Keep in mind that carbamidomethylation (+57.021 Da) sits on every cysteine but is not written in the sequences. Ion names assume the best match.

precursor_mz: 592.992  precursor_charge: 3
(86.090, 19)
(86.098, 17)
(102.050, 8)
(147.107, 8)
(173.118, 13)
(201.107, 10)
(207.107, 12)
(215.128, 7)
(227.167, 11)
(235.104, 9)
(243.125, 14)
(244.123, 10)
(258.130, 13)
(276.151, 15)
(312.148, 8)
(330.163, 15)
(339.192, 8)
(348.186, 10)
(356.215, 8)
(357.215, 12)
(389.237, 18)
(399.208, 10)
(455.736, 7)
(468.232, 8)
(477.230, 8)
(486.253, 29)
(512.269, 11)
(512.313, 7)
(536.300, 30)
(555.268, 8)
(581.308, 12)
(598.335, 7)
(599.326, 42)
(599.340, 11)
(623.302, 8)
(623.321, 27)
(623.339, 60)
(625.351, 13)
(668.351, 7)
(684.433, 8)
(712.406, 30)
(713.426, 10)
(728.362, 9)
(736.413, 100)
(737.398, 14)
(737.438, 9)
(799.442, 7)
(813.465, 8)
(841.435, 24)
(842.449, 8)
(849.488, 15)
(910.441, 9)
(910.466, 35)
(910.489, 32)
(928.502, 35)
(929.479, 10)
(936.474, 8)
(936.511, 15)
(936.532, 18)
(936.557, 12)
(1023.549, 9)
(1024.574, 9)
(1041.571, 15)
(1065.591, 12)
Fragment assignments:
mz,ion
86.098,immonium L/I
235.104,SF internal
244.123,b2+
276.151,y2+
330.163,LES internal
356.215,LEI internal
357.215,b3+
389.237,y3+
455.736,b8-H2O++
477.230,SFLE internal
486.253,b4+
536.300,y4+
599.340,b5+
623.339,y5+
712.406,b6+
736.413,y6+
849.488,y7+
910.489,b8-H2O+
928.502,b8+
936.532,y8+
1023.549,b9-H2O+
1024.574,b9-NH3+
1041.571,b9+
1065.591,y9+
Hits:
- DKLEILESLISFLEK (prob. 50%)
- DKLEILESIISFLEK (prob. 50%)
Leucine and isoleucine cannot be told apart here.
Neutral mass: 1775.954 Da

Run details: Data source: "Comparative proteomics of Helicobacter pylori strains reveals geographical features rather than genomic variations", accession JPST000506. Sample details: organism: Helicobacter pylori. Protein cleavage by trypsin.